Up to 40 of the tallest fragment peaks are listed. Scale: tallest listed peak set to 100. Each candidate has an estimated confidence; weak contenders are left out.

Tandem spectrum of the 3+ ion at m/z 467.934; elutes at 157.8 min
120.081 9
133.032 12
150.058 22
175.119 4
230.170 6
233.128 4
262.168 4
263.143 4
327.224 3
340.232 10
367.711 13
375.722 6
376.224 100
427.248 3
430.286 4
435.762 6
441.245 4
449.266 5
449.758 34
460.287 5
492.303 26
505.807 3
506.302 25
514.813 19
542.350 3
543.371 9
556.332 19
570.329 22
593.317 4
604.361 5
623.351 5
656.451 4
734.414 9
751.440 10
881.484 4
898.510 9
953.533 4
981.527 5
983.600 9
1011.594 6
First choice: (tmt)-HRLDFLQLM
Match probability: 0.99
Other candidates: nothing close
Modified residues: a TMT 6/10/11-plex tag on the N-terminus
Chemical formula: C61[13C]4H105N16[15N]O15S
Calculated mass: 1400.7801 Da
Matched intensity: 63%
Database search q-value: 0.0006
Protein match: Cytochrome P450 3A5 (CYP3A5, P20815)
Residues: 267-275
Peptide ends: one end was not made by the enzyme
Residues whose order the peaks leave open: H1-R2, L3-D4
Fragment assignments:
ion	m/z
imm(F)	120.08
y1	150.06
cleaved tag	230.17
b2²⁺	262.17
y2	263.14
b4-NH3²⁺	367.71
b4²⁺	376.22
b5-NH3²⁺	441.25
b5²⁺	449.76
b6²⁺	506.30
b7²⁺	570.33
b4-NH3	734.41
b4	751.44
b5-NH3	881.48
b5	898.51
a6	983.60
b6	1011.59

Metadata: Sampled organism(s): Homo sapiens. Sample conditions: material: lung tissue; clinical group: never-smoker lung adenocarcinoma without EGFR or ALK alteration; extract: tryptic peptides, high-pH reversed-phase fraction, global proteome; fraction: 15. enzyme=trypsin. Precursors were fragmented using HCD; instrument: Q Exactive.